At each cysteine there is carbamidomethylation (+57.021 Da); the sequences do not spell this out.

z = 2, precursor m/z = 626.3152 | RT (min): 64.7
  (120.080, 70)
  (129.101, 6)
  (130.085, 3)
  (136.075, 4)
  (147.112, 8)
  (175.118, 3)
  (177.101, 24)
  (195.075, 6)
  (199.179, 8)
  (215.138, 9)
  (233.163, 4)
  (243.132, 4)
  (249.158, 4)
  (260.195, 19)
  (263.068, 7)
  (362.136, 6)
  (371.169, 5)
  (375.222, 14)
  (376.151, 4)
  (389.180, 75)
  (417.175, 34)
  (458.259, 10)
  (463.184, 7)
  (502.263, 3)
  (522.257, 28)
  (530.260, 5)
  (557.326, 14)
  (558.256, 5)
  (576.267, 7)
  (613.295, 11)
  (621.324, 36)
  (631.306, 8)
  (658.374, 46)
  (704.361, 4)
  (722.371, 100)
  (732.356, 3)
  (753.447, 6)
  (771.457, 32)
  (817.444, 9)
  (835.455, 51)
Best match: (-17.03)-QTGFLTVM(+15.99)DLK
Reliability: very high
Calculated monoisotopic mass: 1250.6217 Da | Precursor mass error: -4.7 ppm | Intensity explained: 89% | Cleavages seen: 7 of 10 | Observed mass: 1250.616 Da | Residues the ladder does not order: Q1-F4
Peak labels:
120.080,imm. F
129.101,y1-H2O+
130.085,y1-NH3+
147.112,y1+
195.075,b2-H2O+
215.138,LT internal
260.195,y2+
263.068,M(+15.99)D internal
362.136,VM(+15.99)D internal
375.222,y3+
376.151,M(+15.99)DL internal
389.180,a4+
417.175,b4+
458.259,y4-CH4SO+
463.184,TVM(+15.99)D internal
502.263,a5+
522.257,y4+
530.260,b5+
557.326,y5-CH4SO+
613.295,b6-H2O+
621.324,y5+
631.306,b6+
658.374,y6-CH4SO+
704.361,y6-H2O+
722.371,y6+
771.457,y7-CH4SO+
817.444,y7-H2O+
835.455,y7+

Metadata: enzyme=trypsin. For these measurements the instrument was Orbitrap Fusion Lumos and fragmentation was done by HCD.